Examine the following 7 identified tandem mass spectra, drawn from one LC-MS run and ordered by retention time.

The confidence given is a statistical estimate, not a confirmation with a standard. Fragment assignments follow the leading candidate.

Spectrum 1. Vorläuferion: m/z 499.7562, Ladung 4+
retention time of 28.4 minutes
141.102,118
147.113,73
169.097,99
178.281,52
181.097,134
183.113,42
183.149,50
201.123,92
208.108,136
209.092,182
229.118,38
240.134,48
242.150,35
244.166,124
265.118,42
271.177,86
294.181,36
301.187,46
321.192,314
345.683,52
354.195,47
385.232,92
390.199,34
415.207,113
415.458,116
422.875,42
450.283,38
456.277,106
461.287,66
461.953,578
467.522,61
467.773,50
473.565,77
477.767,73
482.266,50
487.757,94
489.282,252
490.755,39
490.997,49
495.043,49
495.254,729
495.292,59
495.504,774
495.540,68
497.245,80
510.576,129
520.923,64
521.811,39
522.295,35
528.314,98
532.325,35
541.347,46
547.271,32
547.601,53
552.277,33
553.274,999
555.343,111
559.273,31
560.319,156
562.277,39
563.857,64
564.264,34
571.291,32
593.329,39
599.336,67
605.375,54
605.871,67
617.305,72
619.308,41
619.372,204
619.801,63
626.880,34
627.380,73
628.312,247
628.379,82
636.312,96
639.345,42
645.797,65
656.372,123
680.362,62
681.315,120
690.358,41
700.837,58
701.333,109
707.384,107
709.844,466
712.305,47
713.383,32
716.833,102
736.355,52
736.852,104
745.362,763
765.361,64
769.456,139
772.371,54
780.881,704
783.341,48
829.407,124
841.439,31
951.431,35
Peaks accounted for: 147.113 is y_1 +K, 294.181 is y_2 +F, 450.283 is y_3 +R, 707.384 is y_5 +QE, 354.195 is y_5 2+, 571.291 is y_8 2+ +RYD, 628.312 is y_9 2+ +N, 709.844 is y_10 2+ +Y, 473.565 is y_10 3+, 745.362 is y_11 2+ +A, 497.245 is y_11 3+, 780.881 is y_12 2+ +A, 520.923 is y_12 3+, 829.407 is y_13 2+ +P, 553.274 is y_13 3+, 415.207 is y_13 4+, 617.305 is b_15 3+, 690.358 is y_5-NH3, 345.683 is y_5-NH3 2+, 619.308 is y_9-H2O 2+, 619.801 is y_9-NH3 2+, 701.333 is y_10-NH3 2+, 736.355 is y_11-H2O 2+, 736.852 is y_11-NH3 2+, 772.371 is y_12-NH3 2+, 208.108 is b_2-H2O, 209.092 is b_2-NH3, 321.192 is b_3-H2O, 489.282 is b_5-H2O, 560.319 is b_6-H2O, 636.312 is b_11-H2O 2+, 700.837 is b_12-NH3 2+, 765.361 is b_13-NH3 2+, 495.254 is precursor-H2O 4+, 495.504 is precursor-NH3 4+, 141.102 is int(PA-CO), 169.097 is int(PA), 240.134 is int(PAA), 415.458 is y_13 4+ M+1
Proposed peptides:
* QPIPAAYNRYDQERFK | 99%
Error: -0.3 ppm
Bond coverage: 10 of 15
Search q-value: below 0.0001
Protein match: Parafibromin (CDC73, Q6P1J9)
Order taken from the database: Q1-I3, R9-D11, Q12-E13

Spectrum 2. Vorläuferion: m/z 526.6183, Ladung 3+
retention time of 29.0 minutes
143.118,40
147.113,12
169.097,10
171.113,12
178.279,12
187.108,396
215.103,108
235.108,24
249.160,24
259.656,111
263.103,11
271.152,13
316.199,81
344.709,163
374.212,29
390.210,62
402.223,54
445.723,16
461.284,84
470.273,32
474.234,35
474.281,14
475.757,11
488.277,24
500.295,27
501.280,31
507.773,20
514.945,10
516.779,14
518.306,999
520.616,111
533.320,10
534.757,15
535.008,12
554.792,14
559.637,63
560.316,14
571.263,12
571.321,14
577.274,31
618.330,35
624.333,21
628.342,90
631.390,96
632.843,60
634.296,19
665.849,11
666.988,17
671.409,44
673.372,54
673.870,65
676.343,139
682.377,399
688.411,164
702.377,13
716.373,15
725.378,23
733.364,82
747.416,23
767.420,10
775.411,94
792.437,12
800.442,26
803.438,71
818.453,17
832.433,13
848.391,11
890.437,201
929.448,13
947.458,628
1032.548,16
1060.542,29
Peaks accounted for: 147.113 is y_1 +K, 461.284 is y_4 +GRT, 518.306 is y_5 +G, 259.656 is y_5 2+, 631.390 is y_6 +L, 316.199 is y_6 2+, 688.411 is y_7 +G, 344.709 is y_7 2+, 803.438 is y_8 +D, 402.223 is y_8 2+, 475.757 is y_9 2+ +F, 554.792 is y_11 2+ +TG, 632.843 is y_12 2+ +R, 682.377 is y_13 2+ +V, 488.277 is y_14 3+ +V, 215.103 is b_2 +DV, 470.273 is b_4 +VR, 571.321 is b_5 +T, 628.342 is b_6 +G, 775.411 is b_7 +F, 890.437 is b_8 +D, 445.723 is b_8 2+, 947.458 is b_9 +G, 474.234 is b_9 2+, 1060.542 is b_10 +L, 665.849 is b_13 2+ +GGR, 716.373 is b_14 2+ +T, 500.295 is y_5-H2O, 501.280 is y_5-NH3, 624.333 is y_12-NH3 2+, 673.372 is y_13-H2O 2+, 673.870 is y_13-NH3 2+, 929.448 is b_9-H2O, 187.108 is a_2, 747.416 is a_7, 1032.548 is a_10, 520.616 is precursor-H2O 3+, 143.118 is int(GL-CO), 171.113 is int(GL), 235.108 is int(FD-CO), 263.103 is int(FD), 271.152 is int(GGR)
Proposed peptides:
* DVVRTGFDGLGGRTK | 99%
Error: +0.6 ppm
Bond coverage: 13 of 14
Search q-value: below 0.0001
Protein match: E3 ubiquitin-protein ligase TRAIP (TRAIP, Q9BWF2)
Order taken from the database: G12-R13

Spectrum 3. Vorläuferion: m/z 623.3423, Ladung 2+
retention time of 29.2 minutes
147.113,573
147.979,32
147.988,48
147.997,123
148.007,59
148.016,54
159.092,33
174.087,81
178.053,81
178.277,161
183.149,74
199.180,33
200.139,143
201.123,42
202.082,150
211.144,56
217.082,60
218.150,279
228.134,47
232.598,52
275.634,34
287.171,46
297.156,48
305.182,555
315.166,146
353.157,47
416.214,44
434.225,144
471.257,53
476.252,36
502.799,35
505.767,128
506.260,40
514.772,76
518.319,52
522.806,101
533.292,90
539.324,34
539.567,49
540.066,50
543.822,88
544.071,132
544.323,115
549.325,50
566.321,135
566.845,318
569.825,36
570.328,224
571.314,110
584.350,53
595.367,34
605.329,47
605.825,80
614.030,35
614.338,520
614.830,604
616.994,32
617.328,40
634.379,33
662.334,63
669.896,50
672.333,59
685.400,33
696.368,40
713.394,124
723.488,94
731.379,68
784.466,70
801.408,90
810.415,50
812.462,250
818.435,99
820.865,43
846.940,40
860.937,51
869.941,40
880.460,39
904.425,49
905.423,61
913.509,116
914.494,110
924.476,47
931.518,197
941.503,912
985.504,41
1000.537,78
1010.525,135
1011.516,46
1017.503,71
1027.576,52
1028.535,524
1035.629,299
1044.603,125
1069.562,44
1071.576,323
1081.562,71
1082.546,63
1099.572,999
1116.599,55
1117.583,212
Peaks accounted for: 147.113 is y_1 +K, 218.150 is y_2 +A, 305.182 is y_3 +S, 434.225 is y_4 +E, 533.292 is y_5 +V, 662.334 is y_6 +E, 818.435 is y_7 +R, 931.518 is y_8 +L, 1044.603 is y_9 +L, 522.806 is y_9 2+, 566.321 is y_10 2+ +S, 202.082 is b_2 +NS, 315.166 is b_3 +L, 584.350 is b_5 +LR, 713.394 is b_6 +E, 812.462 is b_7 +V, 941.503 is b_8 +E, 471.257 is b_8 2+, 1028.535 is b_9 +S, 514.772 is b_9 2+, 1099.572 is b_10 +A, 200.139 is y_2-H2O, 201.123 is y_2-NH3, 416.214 is y_4-H2O, 801.408 is y_7-NH3, 913.509 is y_8-H2O, 914.494 is y_8-NH3, 1027.576 is y_9-NH3, 297.156 is b_3-H2O, 696.368 is b_6-NH3, 924.476 is b_8-NH3, 1010.525 is b_9-H2O, 1011.516 is b_9-NH3, 505.767 is b_9-H2O 2+, 506.260 is b_9-NH3 2+, 1081.562 is b_10-H2O, 1082.546 is b_10-NH3, 174.087 is a_2, 287.171 is a_3, 685.400 is a_6, 784.466 is a_7, 1000.537 is a_9, 1071.576 is a_10, 614.338 is precursor-H2O 2+, 614.830 is precursor-NH3 2+, 217.082 is int(ES)
Proposed peptides:
* NSLLREVESAK | 99%
Error: -1.9 ppm
Bond coverage: 10 of 10
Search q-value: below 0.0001
Protein match: Liprin-alpha-1 (PPFIA1, Q13136)
Order taken from the database: none

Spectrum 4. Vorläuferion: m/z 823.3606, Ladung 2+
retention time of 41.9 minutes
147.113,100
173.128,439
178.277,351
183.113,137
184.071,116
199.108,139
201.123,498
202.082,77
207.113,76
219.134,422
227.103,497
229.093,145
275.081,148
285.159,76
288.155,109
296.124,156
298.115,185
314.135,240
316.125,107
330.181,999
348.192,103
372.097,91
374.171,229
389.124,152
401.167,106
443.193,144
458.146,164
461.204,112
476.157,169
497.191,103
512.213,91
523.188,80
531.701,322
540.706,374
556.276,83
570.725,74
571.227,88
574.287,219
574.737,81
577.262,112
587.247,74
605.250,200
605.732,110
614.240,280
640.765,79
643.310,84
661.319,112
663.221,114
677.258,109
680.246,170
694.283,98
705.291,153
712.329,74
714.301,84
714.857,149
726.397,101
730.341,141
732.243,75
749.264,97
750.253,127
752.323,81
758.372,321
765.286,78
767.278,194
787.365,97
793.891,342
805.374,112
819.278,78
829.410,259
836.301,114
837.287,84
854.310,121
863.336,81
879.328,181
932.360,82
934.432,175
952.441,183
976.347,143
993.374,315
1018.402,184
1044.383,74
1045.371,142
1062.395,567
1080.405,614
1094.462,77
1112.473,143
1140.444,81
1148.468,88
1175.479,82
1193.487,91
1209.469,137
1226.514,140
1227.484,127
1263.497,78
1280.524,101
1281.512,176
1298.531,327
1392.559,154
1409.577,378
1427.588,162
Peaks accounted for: 219.134 is y_2 +LS, 694.283 is y_6, 1298.531 is y_12, 201.123 is b_2 +LS, 348.192 is b_3 +F, 574.287 is b_5 +PE, 661.319 is b_6 +S, 805.374 is b_8 +SG, 952.441 is b_9 +F, 1112.473 is b_10 +C(cam), 1226.514 is b_11 +N, 1427.588 is b_13 +NS, 288.155 is y_3-H2O, 677.258 is y_6-NH3, 1280.524 is y_12-H2O, 1281.512 is y_12-NH3, 183.113 is b_2-H2O, 330.181 is b_3-H2O, 556.276 is b_5-H2O, 643.310 is b_6-H2O, 730.341 is b_7-H2O, 787.365 is b_8-H2O, 934.432 is b_9-H2O, 1094.462 is b_10-H2O, 1409.577 is b_13-H2O, 173.128 is a_2, 296.124 is int(PES-H2O), 298.115 is int(NNS-H2O), 314.135 is int(PES), 316.125 is int(NNS), 374.171 is int(FPE), 389.124 is int(C(cam)NN), 401.167 is int(PESS), 461.204 is int(SFPE), 476.157 is int(C(cam)NNS)
Proposed peptides:
* LSFPESSGFC(cam)NNSLS | 99%
Error: -1.4 ppm
Bond coverage: 9 of 14
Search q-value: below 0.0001
Protein match: Ubiquitin carboxyl-terminal hydrolase 53 (USP53, Q70EK8)
Order taken from the database: L1-S2, P4-E5, S7-G8, N12-S13, L14-S15

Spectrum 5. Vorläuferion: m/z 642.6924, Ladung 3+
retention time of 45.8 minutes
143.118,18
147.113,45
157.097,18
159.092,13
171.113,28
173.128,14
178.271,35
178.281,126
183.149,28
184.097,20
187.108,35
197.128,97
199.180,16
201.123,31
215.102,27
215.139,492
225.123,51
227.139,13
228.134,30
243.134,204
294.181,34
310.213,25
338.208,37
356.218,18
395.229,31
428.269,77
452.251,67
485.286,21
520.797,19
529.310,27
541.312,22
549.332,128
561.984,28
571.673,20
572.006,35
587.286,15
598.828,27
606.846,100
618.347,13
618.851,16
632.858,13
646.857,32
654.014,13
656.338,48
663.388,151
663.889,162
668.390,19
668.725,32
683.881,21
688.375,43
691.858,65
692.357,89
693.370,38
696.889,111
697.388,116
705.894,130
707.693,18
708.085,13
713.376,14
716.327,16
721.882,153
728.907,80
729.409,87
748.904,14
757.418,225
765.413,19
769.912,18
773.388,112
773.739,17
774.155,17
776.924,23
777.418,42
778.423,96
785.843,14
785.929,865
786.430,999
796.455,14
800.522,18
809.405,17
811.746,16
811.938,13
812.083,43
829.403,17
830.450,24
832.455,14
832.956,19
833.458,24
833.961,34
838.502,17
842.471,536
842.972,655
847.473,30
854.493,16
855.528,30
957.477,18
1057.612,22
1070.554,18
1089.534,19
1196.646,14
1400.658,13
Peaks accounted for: 147.113 is y_1 +K, 855.528 is y_6, 428.269 is y_6 2+, 549.332 is y_8 2+ +IE, 606.846 is y_9 2+ +D, 663.388 is y_10 2+ +L, 728.907 is y_11 2+ +M, 757.418 is y_12 2+ +G, 785.929 is y_13 2+ +G, 842.471 is y_14 2+ +I, 561.984 is y_14 3+, 243.134 is b_2 +EI, 356.218 is b_3 +I, 838.502 is y_6-NH3, 748.904 is y_12-NH3 2+, 776.924 is y_13-H2O 2+, 777.418 is y_13-NH3 2+, 833.458 is y_14-H2O 2+, 833.961 is y_14-NH3 2+, 225.123 is b_2-H2O, 338.208 is b_3-H2O, 395.229 is b_4-H2O, 452.251 is b_5-H2O, 215.139 is a_2, 143.118 is int(IG-CO), 171.113 is int(IG), 228.134 is int(IGG), 159.092 is imm. W, 663.889 is y_10 2+ M+1, 729.409 is y_11 2+ M+1, 786.430 is y_13 2+ M+1, 842.972 is y_14 2+ M+1
Proposed peptides:
* EIIGGMLDIEPRLWRK | 85%
* EIIGGMLDLEPRLWRK | 10%
These differ only by I and L, which have the same mass.
Error: -0.2 ppm
Bond coverage: 9 of 15
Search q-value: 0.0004
Order taken from the database: E1-I2, I9-E10, P11-R15

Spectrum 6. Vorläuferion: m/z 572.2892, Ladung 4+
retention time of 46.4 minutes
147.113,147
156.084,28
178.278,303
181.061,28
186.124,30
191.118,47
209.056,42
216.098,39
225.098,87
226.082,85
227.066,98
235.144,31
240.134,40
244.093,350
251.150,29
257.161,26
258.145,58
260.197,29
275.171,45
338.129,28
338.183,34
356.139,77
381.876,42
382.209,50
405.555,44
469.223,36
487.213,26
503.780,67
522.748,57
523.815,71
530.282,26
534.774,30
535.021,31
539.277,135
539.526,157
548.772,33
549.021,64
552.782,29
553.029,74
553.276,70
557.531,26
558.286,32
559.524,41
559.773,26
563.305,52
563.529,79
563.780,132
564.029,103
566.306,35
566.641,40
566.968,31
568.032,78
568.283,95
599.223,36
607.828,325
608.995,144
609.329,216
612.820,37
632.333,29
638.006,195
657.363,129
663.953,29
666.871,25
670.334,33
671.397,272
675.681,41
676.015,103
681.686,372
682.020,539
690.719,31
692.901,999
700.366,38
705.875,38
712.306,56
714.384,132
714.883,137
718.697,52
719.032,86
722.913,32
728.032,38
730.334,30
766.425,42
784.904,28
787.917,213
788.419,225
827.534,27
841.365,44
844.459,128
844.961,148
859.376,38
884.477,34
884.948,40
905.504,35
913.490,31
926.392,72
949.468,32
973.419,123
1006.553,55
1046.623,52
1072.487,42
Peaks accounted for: 147.113 is y_1 +K, 275.171 is y_2 +Q, 905.504 is y_7, 1006.553 is y_8 +T, 503.780 is y_8 2+, 381.876 is y_9 3+ +H, 607.828 is y_10 2+ +A, 405.555 is y_10 3+, 657.363 is y_11 2+ +V, 714.384 is y_12 2+ +N, 787.917 is y_13 2+ +F, 844.459 is y_14 2+ +L, 563.305 is y_14 3+, 608.995 is y_15 3+ +H, 638.006 is y_16 3+ +S, 681.686 is y_17 3+ +M, 244.093 is b_2 +DQ, 599.223 is b_5 +MSH, 712.306 is b_6 +L, 859.376 is b_7 +F, 973.419 is b_8 +N, 487.213 is b_8 2+, 1072.487 is b_9 +V, 257.161 is y_2-H2O, 258.145 is y_2-NH3, 705.875 is y_12-NH3 2+, 226.082 is b_2-H2O, 227.066 is b_2-NH3, 841.365 is b_7-H2O, 216.098 is a_2, 568.032 is precursor-NH3 4+, 338.129 is int(MSH-H2O), 338.183 is int(SHL), 356.139 is int(MSH), 469.223 is int(MSHL), 382.209 is y_9 3+ M+1, 568.283 is precursor-NH3 4+ M+1, 609.329 is y_15 3+ M+1, 682.020 is y_17 3+ M+1, 714.883 is y_12 2+ M+1, 788.419 is y_13 2+ M+1, 844.961 is y_14 2+ M+1
Proposed peptides:
* DQMSHLFNVAHTLRMMVQK | 99%
Error: +2.0 ppm
Bond coverage: 13 of 18
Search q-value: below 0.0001
Order taken from the database: D1-Q2, L13-V17

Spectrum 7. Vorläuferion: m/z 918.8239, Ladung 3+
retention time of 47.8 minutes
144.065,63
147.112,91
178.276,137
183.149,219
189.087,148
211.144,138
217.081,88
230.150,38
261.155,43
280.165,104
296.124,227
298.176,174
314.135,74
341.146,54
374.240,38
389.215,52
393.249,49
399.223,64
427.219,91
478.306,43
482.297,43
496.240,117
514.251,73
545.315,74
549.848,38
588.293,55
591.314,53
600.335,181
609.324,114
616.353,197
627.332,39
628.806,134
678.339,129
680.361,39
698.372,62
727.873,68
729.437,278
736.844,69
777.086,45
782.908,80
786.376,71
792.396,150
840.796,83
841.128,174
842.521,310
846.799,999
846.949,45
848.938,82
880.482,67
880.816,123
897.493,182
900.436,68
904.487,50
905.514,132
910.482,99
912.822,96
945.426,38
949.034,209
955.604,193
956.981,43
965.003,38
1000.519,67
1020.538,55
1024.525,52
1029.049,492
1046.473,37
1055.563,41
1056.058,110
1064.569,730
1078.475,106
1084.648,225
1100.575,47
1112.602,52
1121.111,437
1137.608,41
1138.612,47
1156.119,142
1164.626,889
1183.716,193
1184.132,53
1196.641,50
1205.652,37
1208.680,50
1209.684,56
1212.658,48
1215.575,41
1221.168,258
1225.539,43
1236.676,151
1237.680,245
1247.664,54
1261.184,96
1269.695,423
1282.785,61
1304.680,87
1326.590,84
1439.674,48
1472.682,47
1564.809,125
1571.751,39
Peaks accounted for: 147.112 is y_1 +K, 261.155 is y_2 +N, 389.215 is y_4 +GA, 545.315 is y_5 +R, 616.353 is y_6 +A, 729.437 is y_7 +L, 842.521 is y_8 +L, 955.604 is y_9 +L, 478.306 is y_9 2+, 1084.648 is y_10 +E, 1183.716 is y_11 +V, 1282.785 is y_12 +V, 905.514 is y_17 2+, 949.034 is y_18 2+ +S, 1029.049 is y_19 2+ +C(cam), 1064.569 is y_20 2+ +A, 1121.111 is y_21 2+ +L, 1164.626 is y_22 2+ +S, 1221.168 is y_23 2+ +L, 1269.695 is y_24 2+ +P, 846.799 is y_24 3+, 880.482 is y_25 3+ +T, 217.081 is b_2 +DT, 314.135 is b_3 +P, 427.219 is b_4 +L, 514.251 is b_5 +S, 627.332 is b_6 +L, 698.372 is b_7 +A, 945.426 is b_9 +C(cam)S, 1215.575 is b_12 +GGR, 1472.682 is b_14 +QE, 736.844 is b_14 2+, 1571.751 is b_15 +V, 786.376 is b_15 2+, 900.436 is b_17 2+ +VE, 956.981 is b_18 2+ +L, 1247.664 is b_24 2+, 1304.680 is b_25 2+ +N, 1020.538 is y_19-NH3 2+, 1055.563 is y_20-H2O 2+, 1056.058 is y_20-NH3 2+, 1112.602 is y_21-NH3 2+, 1156.119 is y_22-NH3 2+, 1212.658 is y_23-NH3 2+, 1261.184 is y_24-NH3 2+, 296.124 is b_3-H2O, 496.240 is b_5-H2O, 609.324 is b_6-H2O, 680.361 is b_7-H2O, 189.087 is a_2, 399.223 is a_4, 912.822 is precursor-H2O 3+, 183.149 is int(PL-CO), 211.144 is int(PL), 280.165 is int(PLS-H2O), 298.176 is int(PLS), 482.297 is int(PLSLA), 880.816 is y_25 3+ M+1
Proposed peptides:
* DTPLSLAC(cam)SGGRQEVVELLLARGANK | 99%
Error: +0.2 ppm
Bond coverage: 21 of 25
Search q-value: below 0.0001
Order taken from the database: G10-R12, Q13-E14, G23-A24
Further peaks fit a co-eluting peptide: ITAIITFPSLESC(cam)EEK, charge 2, m/z 919.47; its peaks: 1078.475 is y_9, 1225.539 is y_10, 1326.590 is y_11, 1439.674 is y_12

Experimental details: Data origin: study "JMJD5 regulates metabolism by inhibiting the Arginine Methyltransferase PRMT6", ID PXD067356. The study covers Homo sapiens and Mus musculus. The study asks how the dioxygenase JMJD5 acts on its targets and identifies arginine hydroxylation of ISY1, which then inhibits PRMT6. These runs analyse ISY1 in the presence of wild-type or catalytically dead JMJD5, in triplicate, presumably to detect the JMJD5-dependent hydroxylation. Sample conditions: genotype: JMJD5 wild type. Proteins were subjected to digestion with trypsin. Setup: Orbitrap Fusion Lumos, HCD.